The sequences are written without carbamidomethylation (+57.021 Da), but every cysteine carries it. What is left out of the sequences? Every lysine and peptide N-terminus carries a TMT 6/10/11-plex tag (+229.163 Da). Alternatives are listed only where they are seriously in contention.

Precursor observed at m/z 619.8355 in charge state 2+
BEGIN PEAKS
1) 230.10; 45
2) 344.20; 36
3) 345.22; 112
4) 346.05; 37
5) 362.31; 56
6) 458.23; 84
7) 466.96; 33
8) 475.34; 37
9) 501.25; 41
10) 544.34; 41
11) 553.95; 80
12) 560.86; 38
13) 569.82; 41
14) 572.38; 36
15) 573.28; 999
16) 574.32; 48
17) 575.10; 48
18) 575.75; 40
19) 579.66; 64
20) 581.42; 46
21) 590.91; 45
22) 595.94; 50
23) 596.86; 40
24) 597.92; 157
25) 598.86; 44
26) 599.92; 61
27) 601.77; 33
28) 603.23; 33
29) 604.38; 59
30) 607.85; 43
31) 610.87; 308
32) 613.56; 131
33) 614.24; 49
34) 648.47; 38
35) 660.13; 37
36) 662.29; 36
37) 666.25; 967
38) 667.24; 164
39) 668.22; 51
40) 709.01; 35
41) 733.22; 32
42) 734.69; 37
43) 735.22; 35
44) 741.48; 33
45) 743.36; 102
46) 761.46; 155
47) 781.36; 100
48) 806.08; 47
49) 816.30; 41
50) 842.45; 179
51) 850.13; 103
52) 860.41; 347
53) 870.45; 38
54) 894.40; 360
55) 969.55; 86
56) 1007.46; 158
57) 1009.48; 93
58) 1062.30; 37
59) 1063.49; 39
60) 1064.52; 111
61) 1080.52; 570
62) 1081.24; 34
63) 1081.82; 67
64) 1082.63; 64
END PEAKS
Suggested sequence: DIDSTVFGR (prob. 99%)
Modifications: only the fixed ones
Calculated monoisotopic mass: 1237.6506 Da
Error: +4.8 ppm
Matched intensity: 58%
Source protein: Free methionine-R-sulfoxide reductase (msrC, P76270)
Residues: 123-131
Measured neutral mass: 1237.656 Da
Cleavage: one end was not made by the enzyme
Peak labels:
345.22 → b1
458.23 → b2
573.28 → b3
574.32 → b3 isotope
610.87 → prec-H2O++
666.25 → y6
667.24 → y6 isotope
743.36 → b5-H2O
761.46 → b5
781.36 → y7
842.45 → b6-H2O
860.41 → b6
894.40 → y8
1007.46 → b7
1064.52 → b8

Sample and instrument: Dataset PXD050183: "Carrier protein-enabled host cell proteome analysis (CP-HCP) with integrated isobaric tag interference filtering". The sample originates from Escherichia coli. The sample: strain: DH5-alpha; material: cell lysate digest; medium: LB broth. Proteins were cut into peptides with trypsin. The peptide ions were fragmented by CID; the mass spectrometer was Orbitrap Fusion. Low-resolution MS/MS; allow 0.5 m/z on fragment masses.